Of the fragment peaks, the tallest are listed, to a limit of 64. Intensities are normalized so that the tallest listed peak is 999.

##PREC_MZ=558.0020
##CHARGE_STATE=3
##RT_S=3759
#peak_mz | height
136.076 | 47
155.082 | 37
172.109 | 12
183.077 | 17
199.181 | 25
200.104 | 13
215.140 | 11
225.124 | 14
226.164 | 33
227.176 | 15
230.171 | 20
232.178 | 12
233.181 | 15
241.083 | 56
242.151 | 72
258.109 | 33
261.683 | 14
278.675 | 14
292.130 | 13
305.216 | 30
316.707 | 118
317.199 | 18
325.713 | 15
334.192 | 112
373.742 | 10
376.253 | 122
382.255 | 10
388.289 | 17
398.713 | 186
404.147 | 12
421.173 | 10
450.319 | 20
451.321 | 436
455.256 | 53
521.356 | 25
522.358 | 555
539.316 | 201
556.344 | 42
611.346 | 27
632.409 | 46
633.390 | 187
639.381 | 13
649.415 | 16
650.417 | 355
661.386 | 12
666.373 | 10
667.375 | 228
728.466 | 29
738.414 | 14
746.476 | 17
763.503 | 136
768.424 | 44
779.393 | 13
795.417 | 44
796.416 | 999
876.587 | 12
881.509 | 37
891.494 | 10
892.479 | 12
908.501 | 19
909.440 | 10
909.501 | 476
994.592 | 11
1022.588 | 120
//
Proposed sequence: [TMTpro]-AQYELIQAK[TMTpro], tentative; else [TMTpro]-AQYELIAQK[TMTpro], speculative; else [TMTpro]-AQYEIIAQK[TMTpro], speculative
Ions assigned for the leading candidate: imm. Y at 136.08; int QA-CO at 172.11; int LI-CO at 199.18; int QA at 200.10; y1^2+ at 226.16; int LI at 227.18; int IQ at 242.15; y2^2+ at 261.68; int QY at 292.13; cleaved tag at 305.22; y3-NH3^2+ at 317.20; y3^2+ at 325.71; y4-NH3^2+ at 373.74; b1 at 376.25; y4^2+ at 382.26; int QYE at 421.17; y1 at 451.32; y2 at 522.36; y3-H2O at 632.41; y3-NH3 at 633.39; a3 at 639.38; y3 at 650.42; b3 at 667.38; y4-NH3 at 746.48; y4 at 763.50; a4 at 768.42; b4-NH3 at 779.39; b4 at 796.42; y5 at 876.59; a5 at 881.51; b5-H2O at 891.49; b5-NH3 at 892.48; b5 at 909.50; a6 at 994.59; b6 at 1022.59

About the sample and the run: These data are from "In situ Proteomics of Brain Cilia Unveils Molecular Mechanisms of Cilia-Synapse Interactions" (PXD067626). In terms of species, the sample is from Mus musculus. Streptavidin bead enrichment of biotinylated proteins, on-bead trypsin digestion, TMTpro labelling, pooling, high-pH reversed-phase fractionation (6 or 12 fractions); nanoLC on Accucore C18 with FAIMS on Orbitrap Exploris 480 or Ascend, HCD MS2. Digestion of the proteins employed trypsin. Fragmentation | HCD.